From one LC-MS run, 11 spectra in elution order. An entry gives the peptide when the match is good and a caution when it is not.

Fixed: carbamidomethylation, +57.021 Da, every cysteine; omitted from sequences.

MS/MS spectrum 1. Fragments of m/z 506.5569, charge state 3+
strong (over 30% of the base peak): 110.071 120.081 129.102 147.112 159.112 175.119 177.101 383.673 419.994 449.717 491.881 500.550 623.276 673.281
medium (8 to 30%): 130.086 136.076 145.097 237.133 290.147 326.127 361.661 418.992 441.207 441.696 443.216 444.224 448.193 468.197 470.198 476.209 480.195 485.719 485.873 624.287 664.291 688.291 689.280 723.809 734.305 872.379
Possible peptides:
1) ATEGLQKEFGEDR plus a calcium ion in place of two protons (+37.947 Da), site not determined: probable, 90%
Precursor neutral mass: 1516.649 Da
Annotated peaks: y1 175.12, y2 290.15, y4 476.21, y5 623.28, y11(2+) 673.28, y12(2+) 723.81, b8(2+) 448.19, a2 145.10, parent-18(3+) 500.55, imm(F) 120.08

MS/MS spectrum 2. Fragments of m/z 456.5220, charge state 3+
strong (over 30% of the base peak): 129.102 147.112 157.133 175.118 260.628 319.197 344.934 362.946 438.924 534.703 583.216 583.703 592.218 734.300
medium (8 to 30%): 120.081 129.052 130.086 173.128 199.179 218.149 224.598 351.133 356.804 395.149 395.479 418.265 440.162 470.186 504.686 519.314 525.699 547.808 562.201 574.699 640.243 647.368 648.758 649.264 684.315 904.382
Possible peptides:
1) ALDEAMHQMQR and a calcium ion in place of two protons (+37.947 Da), position not fixed by the fragments: uncertain, 40%
Precursor neutral mass: 1366.544 Da
Annotated peaks: y1 175.12, y8(2+) 534.70, y8(3+) 356.80, y9(2+) 592.22, y9(3+) 395.15, y10(2+) 648.76, y8-18(2+) 525.70, y9-18(2+) 583.22, y9-17(2+) 583.70, y10-17(2+) 640.24, a2 157.13, y9(3+)+i 395.48, y10(2+)+i 649.26

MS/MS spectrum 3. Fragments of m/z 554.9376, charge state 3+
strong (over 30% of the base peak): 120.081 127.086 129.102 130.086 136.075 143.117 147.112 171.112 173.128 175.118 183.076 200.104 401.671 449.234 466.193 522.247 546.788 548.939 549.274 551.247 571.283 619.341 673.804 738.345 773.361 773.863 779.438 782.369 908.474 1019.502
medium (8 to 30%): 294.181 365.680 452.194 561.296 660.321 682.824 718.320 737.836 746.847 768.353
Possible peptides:
1) VAEHVLDEIGITSNK with a calcium ion in place of two protons (+37.947 Da) (unlocalised): probable, 90%
Precursor neutral mass: 1661.791 Da
Annotated peaks: y1 147.11, y4 449.23, y6 619.34, y13(2+) 746.85, y14(2+) 782.37, b2 171.11, b7(2+) 401.67, b8(2+) 466.19, b10(2+) 551.25, y1-18 129.10, y1-17 130.09, y14-18(2+) 773.36, a2 143.12, parent-18(3+) 548.94, parent-18(3+)+i 549.27, y14-18(2+)+i 773.86

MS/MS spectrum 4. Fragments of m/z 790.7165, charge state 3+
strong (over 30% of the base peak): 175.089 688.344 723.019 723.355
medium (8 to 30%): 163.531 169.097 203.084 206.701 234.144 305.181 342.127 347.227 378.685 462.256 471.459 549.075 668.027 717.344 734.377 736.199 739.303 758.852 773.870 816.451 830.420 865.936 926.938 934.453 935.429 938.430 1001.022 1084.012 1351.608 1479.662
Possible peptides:
1) AMPAMHALLNDCDLKPEDISK with an M+1 precursor: secure, 99%
Explained intensity: 69%
Backbone bonds with an ion: 11 of 20
Precursor neutral mass: 2369.128 Da (M+1 peak)
Annotated peaks: y2 234.14, y3 347.23, y4 462.26, y6 688.34, y7 816.45, y12(2+) 717.34, y13(2+) 773.87, y14(2+) 830.42, y15(2+) 865.94, y16(2+) 934.45, y19(2+) 1084.01, y19(3+) 723.02, b2 203.08, a2 175.09, int(PA) 169.10, int(PED) 342.13, y19(3+)+i 723.36

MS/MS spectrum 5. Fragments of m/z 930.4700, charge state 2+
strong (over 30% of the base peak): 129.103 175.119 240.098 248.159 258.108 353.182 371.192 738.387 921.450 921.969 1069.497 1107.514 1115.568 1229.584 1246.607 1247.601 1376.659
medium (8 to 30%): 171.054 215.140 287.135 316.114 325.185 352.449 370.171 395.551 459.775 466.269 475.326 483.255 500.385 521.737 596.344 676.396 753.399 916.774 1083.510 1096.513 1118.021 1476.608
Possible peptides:
1) EQLIFPEIDYDKVTK + a sodium ion in place of a proton (+21.982 Da) (site open): probable, 90%
Precursor neutral mass: 1858.925 Da
Annotated peaks: y2 248.16, y4 475.33, y6 753.40, y10 1229.58, y11 1376.66, b2 258.11, b3 371.19, b9 1107.51, y1-18 129.10, b2-18 240.10, b3-18 353.18, b4-18 466.27, parent-18(2+) 921.45, parent-17(2+) 921.97

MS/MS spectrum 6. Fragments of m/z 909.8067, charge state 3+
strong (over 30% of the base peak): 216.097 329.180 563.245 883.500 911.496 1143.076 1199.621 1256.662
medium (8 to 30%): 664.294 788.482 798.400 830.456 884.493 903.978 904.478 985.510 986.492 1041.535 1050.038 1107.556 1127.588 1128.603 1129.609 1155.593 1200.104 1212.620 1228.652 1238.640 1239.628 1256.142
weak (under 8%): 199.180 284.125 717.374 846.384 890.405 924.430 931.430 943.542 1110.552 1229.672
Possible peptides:
1) SQLIADEYSTENVFIIDGIVSTRR with an M+1 precursor: probable, 90%
Explained intensity: 41%
Backbone bonds with an ion: 8 of 23
Precursor neutral mass: 2726.398 Da (M+1 peak)
Annotated peaks: y7 788.48, y16(2+) 903.98, y17(2+) 985.51, y18(2+) 1050.04, y19(2+) 1107.56, y20(2+) 1143.08, y21(2+) 1199.62, y22(2+) 1256.14, b2 216.10, b3 329.18, y18-17(2+) 1041.54, y16(2+)+i 904.48

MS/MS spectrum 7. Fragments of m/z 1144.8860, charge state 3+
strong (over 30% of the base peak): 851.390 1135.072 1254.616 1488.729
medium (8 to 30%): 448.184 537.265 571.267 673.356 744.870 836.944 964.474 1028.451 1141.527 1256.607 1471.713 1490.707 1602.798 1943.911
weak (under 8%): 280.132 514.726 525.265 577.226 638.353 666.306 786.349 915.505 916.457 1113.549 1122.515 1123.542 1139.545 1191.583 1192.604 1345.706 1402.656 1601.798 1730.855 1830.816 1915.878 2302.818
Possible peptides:
1) MGLHGSNTTELIFDNAEIPAENLLGQEGEGFK with an M+1 precursor: probable, 90%
Explained intensity: 63%
Backbone bonds with an ion: 11 of 31
Precursor neutral mass: 3431.636 Da (M+1 peak)
Annotated peaks: y5 537.27, y6 666.31, y8 851.39, y9 964.47, y11 1191.58, y14 1488.73, y14(2+) 744.87, y15 1601.80, y16 1730.86, b10 1028.45, b10(2+) 514.73, b11 1141.53, b11(2+) 571.27, b12 1254.62, b17 1830.82, b18 1943.91, y14-17 1471.71, int(FDNA) 448.18, int(PAENL) 525.27, int(PAENLL) 638.35, y15+i 1602.80

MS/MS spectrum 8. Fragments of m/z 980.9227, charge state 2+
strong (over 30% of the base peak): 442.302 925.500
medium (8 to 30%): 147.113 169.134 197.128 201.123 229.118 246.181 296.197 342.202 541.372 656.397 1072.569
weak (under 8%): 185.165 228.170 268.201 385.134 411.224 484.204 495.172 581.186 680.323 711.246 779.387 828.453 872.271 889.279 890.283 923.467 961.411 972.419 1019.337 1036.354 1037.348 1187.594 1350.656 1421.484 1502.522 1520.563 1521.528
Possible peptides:
1) DLLSEYDFPGDDVPVVK with an iron(III) ion in place of three protons (+52.911 Da); the site is not settled: probable, 90%
Precursor neutral mass: 1959.831 Da
Annotated peaks: y1 147.11, y2 246.18, y4 442.30, y5 541.37, y6 656.40, y8 828.45, y9 925.50, y10 1072.57, y11 1187.59, y12 1350.66, b2 229.12, b3 342.20, b7 889.28, b8 1036.35, y2-18 228.17, b4-18 411.22, a2 201.12, parent-17(2+) 972.42, int(VP-28) 169.13, int(VP) 197.13, int(VPV) 296.20, int(PGDD) 385.13, int(PGDDV) 484.20

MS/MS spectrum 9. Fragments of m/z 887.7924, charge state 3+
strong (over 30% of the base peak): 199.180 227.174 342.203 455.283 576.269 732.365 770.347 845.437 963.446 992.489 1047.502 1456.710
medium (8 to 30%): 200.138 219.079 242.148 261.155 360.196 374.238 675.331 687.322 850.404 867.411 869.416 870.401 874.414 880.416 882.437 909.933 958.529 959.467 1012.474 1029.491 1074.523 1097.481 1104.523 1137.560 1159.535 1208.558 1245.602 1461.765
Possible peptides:
1) LLIDLPAPEHPDANAAAAVQELLGGK with a potassium ion in place of a proton (+37.956 Da); the site is not settled: uncertain, 40%
Precursor neutral mass: 2660.355 Da
Annotated peaks: y3 261.16, y4 374.24, y19(2+) 963.45, y21(2+) 1047.50, b2 227.17, b4 455.28, b10 1137.56, b12(2+) 675.33, b17(2+) 874.41, b18(2+) 909.93, b19(2+) 959.47, a2 199.18, int(AAV) 242.15

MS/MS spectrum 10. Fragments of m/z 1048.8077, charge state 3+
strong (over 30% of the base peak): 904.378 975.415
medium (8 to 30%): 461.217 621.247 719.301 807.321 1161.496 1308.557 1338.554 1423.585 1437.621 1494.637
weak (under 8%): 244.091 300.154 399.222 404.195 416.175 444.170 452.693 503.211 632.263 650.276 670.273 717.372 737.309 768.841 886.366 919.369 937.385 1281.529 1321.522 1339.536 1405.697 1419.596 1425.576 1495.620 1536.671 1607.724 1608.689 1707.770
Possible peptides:
1) ATDQSFSAETNEGVVLADFWAPWCGPCK with an M+1 precursor: probable, 90%
Explained intensity: 88%
Backbone bonds with an ion: 19 of 27
Precursor neutral mass: 3143.401 Da (M+1 peak)
Annotated peaks: y3 404.20, y4 461.22, y5 621.25, y6 807.32, y7 904.38, y7(2+) 452.69, y8 975.42, y9 1161.50, y10 1308.56, y11 1423.59, y12 1494.64, y13 1607.72, b4 416.18, b5 503.21, b6 650.28, b7 737.31, b9 937.39, b12 1281.53, b13 1338.55, b14 1437.62, b15 1536.67, b6-18 632.26, b7-18 719.30, b9-18 919.37, b13-17 1321.52, b14-18 1419.60, int(DQ) 244.09, int(LAD) 300.15, int(VLAD) 399.22, int(PWC) 444.17

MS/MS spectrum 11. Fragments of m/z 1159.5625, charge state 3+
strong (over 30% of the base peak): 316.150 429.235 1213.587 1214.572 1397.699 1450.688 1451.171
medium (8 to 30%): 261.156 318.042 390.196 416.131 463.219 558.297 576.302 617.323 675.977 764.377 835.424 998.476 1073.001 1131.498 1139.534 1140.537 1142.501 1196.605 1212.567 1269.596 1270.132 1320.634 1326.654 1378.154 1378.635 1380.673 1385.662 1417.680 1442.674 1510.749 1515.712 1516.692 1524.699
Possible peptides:
1) SDILFFN[+0.9840]TLFDENASNHLAIGSAYAFNIEGGK: outside chance, 35%
2) SDILFFNTLFDENASNHLAIGSAYAFNIEGGK with an M+1 precursor: outside chance, 25%
3) SDILFFNTLFDENASN[+0.9840]HLAIGSAYAFNIEGGK: outside chance, 15%
4) SDILFFNTLFDEN[+0.9840]ASNHLAIGSAYAFNIEGGK: outside chance, 10%
Precursor neutral mass: 3475.666 Da
Annotated peaks for the first candidate: y3 261.16, y4 390.20, y6 617.32, y7 764.38, y8 835.42, y9 998.48, y12 1213.59, y13 1326.65, y14 1397.70, y22(2+) 1139.53, y24(2+) 1269.60, y27(2+) 1451.17, y28(2+) 1524.70, b3 316.15, b4 429.24, b5 576.30, y14-17 1380.67, y21-18(2+) 1073.00, y27-17(2+) 1442.67, y28-18(2+) 1515.71, b5-18 558.30

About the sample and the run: The sample comes from Bacillus atrophaeus ATCC 9372. Experimental condition: strain: ATCC 9372; material: spores; extract: SDS-PAGE single band, trypsin digest. Cleavage enzyme: trypsin. The data come from Q Exactive HF.